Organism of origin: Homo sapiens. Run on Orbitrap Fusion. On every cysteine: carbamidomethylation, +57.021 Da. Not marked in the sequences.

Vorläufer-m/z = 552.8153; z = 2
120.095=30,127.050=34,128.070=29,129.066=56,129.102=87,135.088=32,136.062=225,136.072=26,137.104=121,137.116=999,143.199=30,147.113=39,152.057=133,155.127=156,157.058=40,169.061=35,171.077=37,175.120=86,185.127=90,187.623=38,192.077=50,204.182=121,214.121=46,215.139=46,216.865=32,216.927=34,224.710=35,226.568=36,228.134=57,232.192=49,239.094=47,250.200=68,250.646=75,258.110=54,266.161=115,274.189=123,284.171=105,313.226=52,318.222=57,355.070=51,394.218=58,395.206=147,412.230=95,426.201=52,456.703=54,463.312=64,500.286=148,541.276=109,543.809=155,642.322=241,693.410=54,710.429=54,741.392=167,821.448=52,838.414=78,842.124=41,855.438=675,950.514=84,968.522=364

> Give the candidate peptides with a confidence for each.
K[Label:13C(6)15N(2)]LNVTEQEK[Label:13C(6)15N(2)]
Match confidence: 99%
Other candidates: none found

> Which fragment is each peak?
137.116 y1-H2O, 155.127 y1, 214.121 int NV, 228.134 int LN, 232.192 b2-H2O, 250.200 b2, 258.110 int EQ, 266.161 y2-H2O, 284.171 y2, 394.218 y3-H2O, 395.206 y3-NH3, 412.230 y3, 463.312 b4, 541.276 y4, 543.809 prec-H2O^2, 642.322 y5, 693.410 b6, 741.392 y6, 821.448 b7, 838.414 y7-NH3, 855.438 y7, 950.514 b8, 968.522 y8